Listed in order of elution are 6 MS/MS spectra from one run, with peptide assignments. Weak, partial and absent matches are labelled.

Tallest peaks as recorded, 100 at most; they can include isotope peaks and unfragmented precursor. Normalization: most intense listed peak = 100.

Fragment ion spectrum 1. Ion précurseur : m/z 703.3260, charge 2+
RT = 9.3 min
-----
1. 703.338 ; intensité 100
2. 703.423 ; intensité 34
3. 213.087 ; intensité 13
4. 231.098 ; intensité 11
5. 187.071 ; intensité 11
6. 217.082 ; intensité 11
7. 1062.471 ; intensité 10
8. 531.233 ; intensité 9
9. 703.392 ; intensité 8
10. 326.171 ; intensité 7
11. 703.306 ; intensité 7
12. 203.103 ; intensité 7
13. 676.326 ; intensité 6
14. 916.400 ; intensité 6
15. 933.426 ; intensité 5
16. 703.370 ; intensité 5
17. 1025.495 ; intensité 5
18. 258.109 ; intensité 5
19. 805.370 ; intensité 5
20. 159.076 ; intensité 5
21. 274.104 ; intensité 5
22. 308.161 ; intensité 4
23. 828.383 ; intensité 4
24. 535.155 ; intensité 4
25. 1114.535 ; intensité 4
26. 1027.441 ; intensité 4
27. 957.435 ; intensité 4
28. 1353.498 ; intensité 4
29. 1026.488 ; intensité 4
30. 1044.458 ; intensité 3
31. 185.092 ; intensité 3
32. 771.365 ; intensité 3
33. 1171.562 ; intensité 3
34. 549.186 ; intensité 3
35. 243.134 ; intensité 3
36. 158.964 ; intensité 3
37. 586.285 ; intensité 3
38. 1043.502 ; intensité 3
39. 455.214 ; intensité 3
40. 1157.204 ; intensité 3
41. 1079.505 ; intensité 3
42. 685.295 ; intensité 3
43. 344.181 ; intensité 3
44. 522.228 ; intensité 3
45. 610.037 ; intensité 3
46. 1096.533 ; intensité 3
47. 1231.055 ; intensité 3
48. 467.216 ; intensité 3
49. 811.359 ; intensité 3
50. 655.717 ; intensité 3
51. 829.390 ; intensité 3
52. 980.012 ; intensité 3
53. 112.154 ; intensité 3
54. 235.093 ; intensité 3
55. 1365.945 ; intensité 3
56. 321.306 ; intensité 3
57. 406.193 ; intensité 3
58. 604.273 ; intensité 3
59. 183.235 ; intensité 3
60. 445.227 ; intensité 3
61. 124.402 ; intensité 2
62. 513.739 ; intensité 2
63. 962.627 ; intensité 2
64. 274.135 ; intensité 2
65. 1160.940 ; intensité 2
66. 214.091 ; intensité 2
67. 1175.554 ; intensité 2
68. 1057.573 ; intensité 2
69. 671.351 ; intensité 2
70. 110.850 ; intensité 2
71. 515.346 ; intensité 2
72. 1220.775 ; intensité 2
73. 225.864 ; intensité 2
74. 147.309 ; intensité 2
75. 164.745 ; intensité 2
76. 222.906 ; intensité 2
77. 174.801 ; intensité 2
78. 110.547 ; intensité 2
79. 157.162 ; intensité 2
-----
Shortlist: {"ETIEQEK[Carbamidomethyl]QAGES": "75%"}
Marked peaks: 235.09 y2, 676.33 y6, 805.37 y7, 933.43 y8, 467.22 y8++, 1062.47 y9, 1175.55 y10, 231.10 b2, 344.18 b3, 1043.50 b8, 1114.54 b9, 1171.56 b10, 586.29 b10++, 217.08 y2-H2O, 274.10 y3-H2O, 916.40 y8-NH3, 1044.46 y9-H2O, 213.09 b2-H2O, 326.17 b3-H2O, 455.21 b4-H2O, 1025.50 b8-H2O, 513.74 b8-NH3++, 1096.53 b9-H2O, 203.10 a2, 159.08 internal-GE-CO, 187.07 internal-GE, 243.13 internal-IE, 258.11 internal-EQ, 214.09 b2-H2O 13C

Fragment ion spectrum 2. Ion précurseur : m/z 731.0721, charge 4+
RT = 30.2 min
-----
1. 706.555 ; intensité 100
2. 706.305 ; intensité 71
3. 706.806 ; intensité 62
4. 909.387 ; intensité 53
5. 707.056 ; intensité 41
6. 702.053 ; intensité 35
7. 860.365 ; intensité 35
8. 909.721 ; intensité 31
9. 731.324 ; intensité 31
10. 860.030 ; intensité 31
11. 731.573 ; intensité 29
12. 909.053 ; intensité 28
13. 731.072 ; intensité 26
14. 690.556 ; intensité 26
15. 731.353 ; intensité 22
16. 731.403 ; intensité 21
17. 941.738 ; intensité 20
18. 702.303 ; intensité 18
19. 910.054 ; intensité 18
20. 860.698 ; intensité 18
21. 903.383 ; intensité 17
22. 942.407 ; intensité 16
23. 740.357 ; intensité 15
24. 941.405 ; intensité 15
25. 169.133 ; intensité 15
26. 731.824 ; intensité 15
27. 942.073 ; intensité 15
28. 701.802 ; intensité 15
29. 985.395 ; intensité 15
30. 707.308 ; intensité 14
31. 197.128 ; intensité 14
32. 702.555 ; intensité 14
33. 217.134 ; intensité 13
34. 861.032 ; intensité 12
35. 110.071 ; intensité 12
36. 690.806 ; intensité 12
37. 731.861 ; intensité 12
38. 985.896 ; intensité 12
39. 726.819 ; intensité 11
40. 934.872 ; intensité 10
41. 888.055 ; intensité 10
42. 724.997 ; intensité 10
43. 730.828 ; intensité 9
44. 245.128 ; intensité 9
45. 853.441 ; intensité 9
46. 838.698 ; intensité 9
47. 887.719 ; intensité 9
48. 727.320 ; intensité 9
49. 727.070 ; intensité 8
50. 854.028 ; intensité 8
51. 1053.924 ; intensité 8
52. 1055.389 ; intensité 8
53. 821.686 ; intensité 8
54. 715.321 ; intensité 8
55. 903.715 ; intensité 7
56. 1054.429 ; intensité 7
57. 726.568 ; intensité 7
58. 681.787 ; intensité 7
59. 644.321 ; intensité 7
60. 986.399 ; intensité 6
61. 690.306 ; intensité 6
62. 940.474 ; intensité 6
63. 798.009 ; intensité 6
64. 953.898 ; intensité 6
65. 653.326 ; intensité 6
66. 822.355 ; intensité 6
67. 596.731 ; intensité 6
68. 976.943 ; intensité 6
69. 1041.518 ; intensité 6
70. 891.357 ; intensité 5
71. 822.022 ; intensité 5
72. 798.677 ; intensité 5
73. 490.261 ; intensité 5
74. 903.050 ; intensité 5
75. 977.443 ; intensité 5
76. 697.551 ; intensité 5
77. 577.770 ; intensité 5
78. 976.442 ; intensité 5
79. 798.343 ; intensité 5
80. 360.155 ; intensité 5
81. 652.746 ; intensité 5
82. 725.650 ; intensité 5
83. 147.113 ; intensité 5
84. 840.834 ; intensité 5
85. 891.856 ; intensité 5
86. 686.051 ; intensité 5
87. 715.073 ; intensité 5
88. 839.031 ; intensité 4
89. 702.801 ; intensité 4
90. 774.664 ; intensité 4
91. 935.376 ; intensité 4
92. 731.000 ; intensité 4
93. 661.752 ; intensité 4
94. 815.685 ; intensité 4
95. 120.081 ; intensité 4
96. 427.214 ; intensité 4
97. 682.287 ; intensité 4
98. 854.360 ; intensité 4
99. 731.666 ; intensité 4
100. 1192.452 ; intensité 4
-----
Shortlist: {"VPFDAATLHTSTAM[Oxidation]AAQHGM[Dioxidation]DDDGTGQK": "85%"}
Marked peaks: 147.11 y1, 490.26 y5, 1055.39 y10, 1192.45 y11, 596.73 y11++, 840.83 y16++, 891.36 y17++, 934.87 y18++, 985.40 y19++, 1053.92 y20++, 798.01 y23+++, 821.69 y24+++, 860.03 y25+++, 909.05 y26+++, 941.41 y27+++, 706.31 y27++++, 197.13 b2, 702.30 y7-H2O, 169.13 a2, 715.07 p-CH4SO++++, 726.57 p-H2O++++, 726.82 p-NH3++++, 731.07 p++++, 360.16 internal-PFD, 110.07 immonium H, 120.08 immonium F, 706.56 y27++++ 13C, 706.81 y27++++ 13C2, 707.06 y27++++ 13C3, 715.32 p-CH4SO++++ 13C, 727.07 p-NH3++++ 13C, 727.32 p-NH3++++ 13C2, 731.32 p++++ 13C, 731.57 p++++ 13C2, 731.82 p++++ 13C3, 798.34 y23+++ 13C, 798.68 y23+++ 13C2, 822.02 y24+++ 13C, 822.36 y24+++ 13C2, 860.37 y25+++ 13C, 860.70 y25+++ 13C2, 861.03 y25+++ 13C3, 891.86 y17++ 13C, 909.39 y26+++ 13C, 909.72 y26+++ 13C2, 910.05 y26+++ 13C3, 935.38 y18++ 13C, 941.74 y27+++ 13C, 942.07 y27+++ 13C2, 942.41 y27+++ 13C3, 985.90 y19++ 13C, 986.40 y19++ 13C2, 1054.43 y20++ 13C

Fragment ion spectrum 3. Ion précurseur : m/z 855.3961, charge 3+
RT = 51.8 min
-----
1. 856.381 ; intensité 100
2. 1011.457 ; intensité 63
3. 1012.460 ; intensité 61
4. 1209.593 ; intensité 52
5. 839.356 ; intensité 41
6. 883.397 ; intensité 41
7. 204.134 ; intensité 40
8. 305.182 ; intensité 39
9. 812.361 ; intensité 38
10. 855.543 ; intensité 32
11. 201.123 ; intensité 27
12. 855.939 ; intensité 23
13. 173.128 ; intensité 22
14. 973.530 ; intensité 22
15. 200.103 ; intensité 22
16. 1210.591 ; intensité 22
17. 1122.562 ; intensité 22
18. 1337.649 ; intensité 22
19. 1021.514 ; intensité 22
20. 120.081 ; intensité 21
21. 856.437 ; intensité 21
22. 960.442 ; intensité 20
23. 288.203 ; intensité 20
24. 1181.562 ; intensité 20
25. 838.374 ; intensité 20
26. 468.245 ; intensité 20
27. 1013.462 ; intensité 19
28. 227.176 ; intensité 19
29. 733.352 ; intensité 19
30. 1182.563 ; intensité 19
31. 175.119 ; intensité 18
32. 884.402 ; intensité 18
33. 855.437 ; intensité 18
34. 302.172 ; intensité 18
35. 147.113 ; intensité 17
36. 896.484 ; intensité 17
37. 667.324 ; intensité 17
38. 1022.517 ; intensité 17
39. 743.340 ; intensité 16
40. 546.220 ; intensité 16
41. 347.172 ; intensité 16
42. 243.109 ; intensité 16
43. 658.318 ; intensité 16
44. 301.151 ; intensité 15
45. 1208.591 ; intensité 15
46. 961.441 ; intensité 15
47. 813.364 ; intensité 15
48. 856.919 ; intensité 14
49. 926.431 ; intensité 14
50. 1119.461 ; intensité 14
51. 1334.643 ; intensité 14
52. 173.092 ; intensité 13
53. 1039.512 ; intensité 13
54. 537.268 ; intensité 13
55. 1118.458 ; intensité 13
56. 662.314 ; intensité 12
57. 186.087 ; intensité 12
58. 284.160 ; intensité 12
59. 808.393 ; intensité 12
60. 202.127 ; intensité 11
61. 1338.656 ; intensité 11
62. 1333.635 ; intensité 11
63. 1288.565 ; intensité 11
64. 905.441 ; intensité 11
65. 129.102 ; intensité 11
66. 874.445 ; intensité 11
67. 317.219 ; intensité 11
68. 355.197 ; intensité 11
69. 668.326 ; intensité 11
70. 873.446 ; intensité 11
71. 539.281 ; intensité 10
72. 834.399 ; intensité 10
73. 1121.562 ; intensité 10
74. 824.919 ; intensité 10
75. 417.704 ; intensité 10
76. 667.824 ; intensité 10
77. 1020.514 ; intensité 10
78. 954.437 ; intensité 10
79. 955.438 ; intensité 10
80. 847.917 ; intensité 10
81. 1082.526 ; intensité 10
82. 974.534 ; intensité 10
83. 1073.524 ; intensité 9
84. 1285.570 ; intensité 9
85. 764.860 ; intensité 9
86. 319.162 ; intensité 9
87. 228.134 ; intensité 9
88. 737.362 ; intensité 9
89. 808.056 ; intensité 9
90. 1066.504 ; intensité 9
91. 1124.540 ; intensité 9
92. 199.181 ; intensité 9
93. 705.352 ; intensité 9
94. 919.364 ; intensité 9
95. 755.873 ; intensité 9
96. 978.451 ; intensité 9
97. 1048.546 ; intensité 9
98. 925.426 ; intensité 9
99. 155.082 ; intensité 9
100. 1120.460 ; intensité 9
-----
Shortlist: {"QAFTDVATGSLGQGLGAAC[Carbamidomethyl]GM[Dioxidation]AYTGK": "85%"}
Marked peaks: 147.11 y1, 204.13 y2, 305.18 y3, 468.25 y4, 539.28 y5, 919.36 y8, 1118.46 y11, 1288.57 y13, 200.10 b2, 347.17 b3, 662.31 b6, 733.35 b7, 834.40 b8, 978.45 b10, 1333.64 b14, 129.10 y1-H2O, 546.22 b5-NH3, 960.44 b10-H2O, 1073.52 b11-H2O, 705.35 a7, 228.13 internal-GLG, 243.11 internal-GQG, 120.08 immonium F, 961.44 b10-H2O 13C, 1119.46 y11 13C, 1120.46 y11 13C2, 1334.64 b14 13C

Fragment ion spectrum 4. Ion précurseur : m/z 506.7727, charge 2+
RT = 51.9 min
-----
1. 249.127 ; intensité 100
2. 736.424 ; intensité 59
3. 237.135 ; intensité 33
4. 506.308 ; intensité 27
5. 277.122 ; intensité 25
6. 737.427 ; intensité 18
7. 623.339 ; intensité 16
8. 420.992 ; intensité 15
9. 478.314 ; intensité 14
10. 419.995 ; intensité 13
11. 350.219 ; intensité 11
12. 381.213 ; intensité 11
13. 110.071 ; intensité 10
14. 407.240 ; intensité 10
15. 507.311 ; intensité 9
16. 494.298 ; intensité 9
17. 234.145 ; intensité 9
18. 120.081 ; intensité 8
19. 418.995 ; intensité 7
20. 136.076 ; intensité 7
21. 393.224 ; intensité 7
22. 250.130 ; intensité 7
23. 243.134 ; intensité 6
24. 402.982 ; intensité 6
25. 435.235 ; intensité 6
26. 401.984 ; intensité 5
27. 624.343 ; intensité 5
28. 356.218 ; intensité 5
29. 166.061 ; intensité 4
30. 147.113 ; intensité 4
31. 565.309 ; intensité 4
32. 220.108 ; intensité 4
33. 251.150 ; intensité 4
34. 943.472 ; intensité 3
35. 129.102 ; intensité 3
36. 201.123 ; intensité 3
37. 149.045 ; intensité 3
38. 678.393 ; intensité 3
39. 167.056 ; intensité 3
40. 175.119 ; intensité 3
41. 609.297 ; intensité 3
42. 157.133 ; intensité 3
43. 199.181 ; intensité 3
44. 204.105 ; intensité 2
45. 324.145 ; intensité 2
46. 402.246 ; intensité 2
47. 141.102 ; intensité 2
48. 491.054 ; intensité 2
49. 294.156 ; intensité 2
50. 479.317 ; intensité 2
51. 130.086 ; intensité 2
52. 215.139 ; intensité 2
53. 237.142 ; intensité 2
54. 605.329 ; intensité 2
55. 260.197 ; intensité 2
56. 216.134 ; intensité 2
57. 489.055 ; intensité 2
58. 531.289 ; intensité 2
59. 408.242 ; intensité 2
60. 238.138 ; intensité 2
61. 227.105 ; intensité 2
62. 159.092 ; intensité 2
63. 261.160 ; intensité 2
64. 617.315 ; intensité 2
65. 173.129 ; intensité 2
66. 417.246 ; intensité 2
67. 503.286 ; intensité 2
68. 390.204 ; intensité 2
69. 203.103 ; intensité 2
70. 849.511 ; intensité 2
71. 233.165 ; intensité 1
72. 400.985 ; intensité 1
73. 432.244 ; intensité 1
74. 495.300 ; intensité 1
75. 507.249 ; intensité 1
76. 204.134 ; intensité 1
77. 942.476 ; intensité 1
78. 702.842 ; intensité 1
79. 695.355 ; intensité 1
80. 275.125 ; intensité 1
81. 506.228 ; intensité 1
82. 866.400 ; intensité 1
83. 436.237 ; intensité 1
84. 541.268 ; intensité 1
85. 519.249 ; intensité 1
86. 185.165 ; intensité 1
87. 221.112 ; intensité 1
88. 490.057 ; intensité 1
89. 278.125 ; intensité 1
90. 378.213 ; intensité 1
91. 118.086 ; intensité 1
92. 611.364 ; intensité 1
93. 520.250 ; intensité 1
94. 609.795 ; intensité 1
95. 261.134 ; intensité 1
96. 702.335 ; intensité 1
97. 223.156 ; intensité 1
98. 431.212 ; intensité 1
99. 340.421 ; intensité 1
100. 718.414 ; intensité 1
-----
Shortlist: {"M[Dioxidation]ILELFSK": "90%"}
Marked peaks: 147.11 y1, 234.15 y2, 381.21 y3, 494.30 y4, 623.34 y5, 736.42 y6, 849.51 y7, 277.12 b2, 390.20 b3, 519.25 b4, 129.10 y1-H2O, 130.09 y1-NH3, 216.13 y2-H2O, 605.33 y5-H2O, 718.41 y6-H2O, 249.13 a2, 215.14 internal-LE-CO, 233.17 internal-LF-CO, 243.13 internal-LE, 261.16 internal-LF, 356.22 internal-ILE, 503.29 internal-LELF, 120.08 immonium F, 250.13 a2 13C, 278.13 b2 13C, 495.30 y4 13C, 624.34 y5 13C, 737.43 y6 13C

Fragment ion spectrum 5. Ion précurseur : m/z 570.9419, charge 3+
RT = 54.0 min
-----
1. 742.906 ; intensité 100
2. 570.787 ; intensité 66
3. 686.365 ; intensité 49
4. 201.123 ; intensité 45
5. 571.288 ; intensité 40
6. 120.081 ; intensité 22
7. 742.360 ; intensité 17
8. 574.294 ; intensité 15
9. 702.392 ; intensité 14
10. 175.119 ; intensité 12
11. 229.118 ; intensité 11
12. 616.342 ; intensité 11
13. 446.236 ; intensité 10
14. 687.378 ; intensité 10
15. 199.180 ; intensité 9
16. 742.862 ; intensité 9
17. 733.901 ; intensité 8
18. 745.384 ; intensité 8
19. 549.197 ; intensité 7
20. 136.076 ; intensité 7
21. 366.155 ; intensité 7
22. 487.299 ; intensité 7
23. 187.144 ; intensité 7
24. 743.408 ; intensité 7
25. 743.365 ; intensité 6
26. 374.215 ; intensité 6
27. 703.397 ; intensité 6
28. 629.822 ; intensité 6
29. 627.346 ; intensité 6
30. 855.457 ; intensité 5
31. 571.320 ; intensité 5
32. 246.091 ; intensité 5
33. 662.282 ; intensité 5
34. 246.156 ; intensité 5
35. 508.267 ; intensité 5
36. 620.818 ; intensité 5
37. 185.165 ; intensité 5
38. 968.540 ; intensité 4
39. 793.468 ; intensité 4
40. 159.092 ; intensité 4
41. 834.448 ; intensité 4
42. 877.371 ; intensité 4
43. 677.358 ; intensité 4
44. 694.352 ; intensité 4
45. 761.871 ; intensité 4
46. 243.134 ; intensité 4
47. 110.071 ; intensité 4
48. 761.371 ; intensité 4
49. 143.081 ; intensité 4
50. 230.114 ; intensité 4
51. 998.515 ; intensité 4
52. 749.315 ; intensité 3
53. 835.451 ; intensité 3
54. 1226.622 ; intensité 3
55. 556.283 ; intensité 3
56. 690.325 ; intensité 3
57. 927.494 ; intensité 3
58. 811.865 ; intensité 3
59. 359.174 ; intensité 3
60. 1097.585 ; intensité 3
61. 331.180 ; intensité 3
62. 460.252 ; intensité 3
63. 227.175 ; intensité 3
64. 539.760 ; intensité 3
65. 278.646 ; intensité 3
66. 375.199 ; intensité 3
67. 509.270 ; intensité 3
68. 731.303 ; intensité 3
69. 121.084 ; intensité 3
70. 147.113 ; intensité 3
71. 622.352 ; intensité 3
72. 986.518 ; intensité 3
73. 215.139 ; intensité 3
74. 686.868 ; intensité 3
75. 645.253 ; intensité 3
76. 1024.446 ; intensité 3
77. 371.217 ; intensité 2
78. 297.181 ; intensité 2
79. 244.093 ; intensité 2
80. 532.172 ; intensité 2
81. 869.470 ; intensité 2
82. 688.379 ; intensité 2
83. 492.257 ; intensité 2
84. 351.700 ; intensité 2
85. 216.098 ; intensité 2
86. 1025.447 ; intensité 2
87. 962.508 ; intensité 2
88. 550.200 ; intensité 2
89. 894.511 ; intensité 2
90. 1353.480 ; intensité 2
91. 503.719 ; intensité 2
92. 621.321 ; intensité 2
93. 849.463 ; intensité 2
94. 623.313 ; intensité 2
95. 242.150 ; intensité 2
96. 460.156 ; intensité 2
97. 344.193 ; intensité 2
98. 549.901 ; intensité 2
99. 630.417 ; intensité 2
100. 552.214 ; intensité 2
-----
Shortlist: {"QM[Dioxidation]EQISQFLQAAER": "85%"}
Marked peaks: 175.12 y1, 375.20 y3, 446.24 y4, 574.29 y5, 687.38 y6, 344.19 y6++, 834.45 y7, 962.51 y8, 549.20 b4, 662.28 b5, 749.32 b6, 877.37 b7, 1024.45 b8, 556.28 y5-H2O, 278.65 y5-H2O++, 532.17 b4-NH3, 645.25 b5-NH3, 731.30 b6-H2O, 120.08 immonium F, 121.08 immonium F 13C, 550.20 b4 13C, 688.38 y6 13C, 835.45 y7 13C, 1025.45 b8 13C

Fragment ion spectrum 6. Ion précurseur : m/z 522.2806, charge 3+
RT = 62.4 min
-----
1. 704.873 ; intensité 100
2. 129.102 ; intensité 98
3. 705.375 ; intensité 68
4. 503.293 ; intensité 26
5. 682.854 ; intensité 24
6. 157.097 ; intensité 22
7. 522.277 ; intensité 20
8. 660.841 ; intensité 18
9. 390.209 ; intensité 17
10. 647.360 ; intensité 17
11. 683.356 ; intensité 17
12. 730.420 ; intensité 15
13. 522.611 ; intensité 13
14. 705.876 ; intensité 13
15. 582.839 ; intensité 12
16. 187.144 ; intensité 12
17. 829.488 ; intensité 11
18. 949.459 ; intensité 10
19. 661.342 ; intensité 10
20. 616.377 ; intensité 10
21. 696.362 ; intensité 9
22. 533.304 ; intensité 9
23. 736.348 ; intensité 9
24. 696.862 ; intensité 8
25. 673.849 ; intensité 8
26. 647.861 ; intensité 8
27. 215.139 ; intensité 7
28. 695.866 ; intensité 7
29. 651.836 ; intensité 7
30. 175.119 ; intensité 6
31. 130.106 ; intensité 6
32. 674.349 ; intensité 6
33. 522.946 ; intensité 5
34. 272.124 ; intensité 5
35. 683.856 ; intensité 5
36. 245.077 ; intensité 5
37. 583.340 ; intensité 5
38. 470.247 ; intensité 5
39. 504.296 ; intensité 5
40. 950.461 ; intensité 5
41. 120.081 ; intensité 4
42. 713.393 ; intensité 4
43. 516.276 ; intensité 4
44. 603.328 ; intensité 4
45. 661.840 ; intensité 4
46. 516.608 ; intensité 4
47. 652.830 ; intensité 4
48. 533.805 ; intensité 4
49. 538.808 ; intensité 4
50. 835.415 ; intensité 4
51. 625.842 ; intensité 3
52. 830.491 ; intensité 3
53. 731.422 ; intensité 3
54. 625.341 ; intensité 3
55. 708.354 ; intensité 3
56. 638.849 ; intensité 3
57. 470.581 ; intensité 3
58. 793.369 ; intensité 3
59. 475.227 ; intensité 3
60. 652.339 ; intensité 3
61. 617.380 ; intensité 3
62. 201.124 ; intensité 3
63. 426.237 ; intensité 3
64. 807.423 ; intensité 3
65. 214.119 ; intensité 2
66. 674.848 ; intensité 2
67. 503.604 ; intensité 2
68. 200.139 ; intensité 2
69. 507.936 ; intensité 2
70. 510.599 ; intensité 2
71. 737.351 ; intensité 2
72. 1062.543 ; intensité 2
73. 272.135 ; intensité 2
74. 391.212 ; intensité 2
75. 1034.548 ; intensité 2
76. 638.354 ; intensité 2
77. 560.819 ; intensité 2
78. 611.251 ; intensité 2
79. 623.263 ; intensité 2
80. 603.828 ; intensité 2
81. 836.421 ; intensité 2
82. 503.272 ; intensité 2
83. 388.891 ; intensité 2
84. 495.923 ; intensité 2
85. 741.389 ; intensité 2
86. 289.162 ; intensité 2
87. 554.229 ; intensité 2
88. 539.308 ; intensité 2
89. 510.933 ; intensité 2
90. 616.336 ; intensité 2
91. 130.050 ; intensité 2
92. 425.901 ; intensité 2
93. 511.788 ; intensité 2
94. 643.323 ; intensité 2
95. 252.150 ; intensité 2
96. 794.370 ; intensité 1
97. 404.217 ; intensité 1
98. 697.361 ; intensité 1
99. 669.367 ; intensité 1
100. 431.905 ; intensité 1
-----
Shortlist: none found

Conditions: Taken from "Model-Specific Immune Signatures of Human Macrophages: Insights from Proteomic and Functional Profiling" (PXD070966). The material is from Homo sapiens. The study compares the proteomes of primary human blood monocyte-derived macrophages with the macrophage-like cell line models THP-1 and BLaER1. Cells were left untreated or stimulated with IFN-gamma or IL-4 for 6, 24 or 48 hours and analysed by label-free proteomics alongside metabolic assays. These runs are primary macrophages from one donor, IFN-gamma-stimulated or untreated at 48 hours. Sample conditions: material: PBMC-derived macrophages; treatment: IFN-gamma; dose: 10 ng/mL; time: 48 h; medium: RPMI-1640 with 5% human serum and M-CSF. The proteins had been digested by trypsin. MS2 spectra: HCD, acquired on Orbitrap Exploris 480.